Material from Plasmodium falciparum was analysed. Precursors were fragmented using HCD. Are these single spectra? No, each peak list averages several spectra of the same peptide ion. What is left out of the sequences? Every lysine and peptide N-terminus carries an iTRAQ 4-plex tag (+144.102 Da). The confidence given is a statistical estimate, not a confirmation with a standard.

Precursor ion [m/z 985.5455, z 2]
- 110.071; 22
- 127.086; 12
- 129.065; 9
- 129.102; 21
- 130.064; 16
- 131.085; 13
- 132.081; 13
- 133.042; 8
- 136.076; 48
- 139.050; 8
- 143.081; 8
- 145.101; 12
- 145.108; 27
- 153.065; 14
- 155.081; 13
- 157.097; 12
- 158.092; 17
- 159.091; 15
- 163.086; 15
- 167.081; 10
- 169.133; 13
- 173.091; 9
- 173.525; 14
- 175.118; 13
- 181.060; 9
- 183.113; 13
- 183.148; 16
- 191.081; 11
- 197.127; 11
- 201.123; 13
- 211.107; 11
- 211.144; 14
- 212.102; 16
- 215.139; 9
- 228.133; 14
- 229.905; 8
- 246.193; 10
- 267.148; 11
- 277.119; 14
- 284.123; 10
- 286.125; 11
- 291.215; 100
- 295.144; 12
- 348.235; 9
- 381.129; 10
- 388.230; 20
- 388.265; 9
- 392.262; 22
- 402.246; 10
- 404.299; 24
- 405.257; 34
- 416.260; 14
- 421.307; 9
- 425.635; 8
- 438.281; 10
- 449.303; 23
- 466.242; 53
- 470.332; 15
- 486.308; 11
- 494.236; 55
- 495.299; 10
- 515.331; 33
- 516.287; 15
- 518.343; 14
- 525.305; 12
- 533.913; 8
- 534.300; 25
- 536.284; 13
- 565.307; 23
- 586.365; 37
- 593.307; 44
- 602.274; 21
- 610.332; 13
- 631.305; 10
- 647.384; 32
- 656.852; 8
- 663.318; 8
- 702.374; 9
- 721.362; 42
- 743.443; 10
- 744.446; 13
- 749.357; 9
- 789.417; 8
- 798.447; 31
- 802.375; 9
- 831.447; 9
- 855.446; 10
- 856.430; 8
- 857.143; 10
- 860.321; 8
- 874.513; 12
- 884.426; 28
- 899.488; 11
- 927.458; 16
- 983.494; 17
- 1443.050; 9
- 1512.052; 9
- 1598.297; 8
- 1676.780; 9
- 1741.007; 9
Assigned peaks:
291.22,y1 +K
405.26,y2 +N
534.30,y3 +E
647.38,y4 +L
874.51,y6 +NL
494.24,b3 +EGY
593.31,b4 +V
721.36,b5 +Q
884.43,b6 +Y
983.49,b7 +V
388.23,y2-NH3
516.29,y3-H2O
743.44,y5-NH3
466.24,a3
565.31,a4
856.43,a6
136.08,Y immonium
145.11,intact tag
Assignment: EGYVQYVLNLLENK
Conf.: 99%
Chemical formula: C85[13C]6H144N20[15N]2O26
Theoretical neutral mass: 1969.0764 Da
Intensity explained: 36%
Residues the ladder does not order: E1-Y3, N9-L10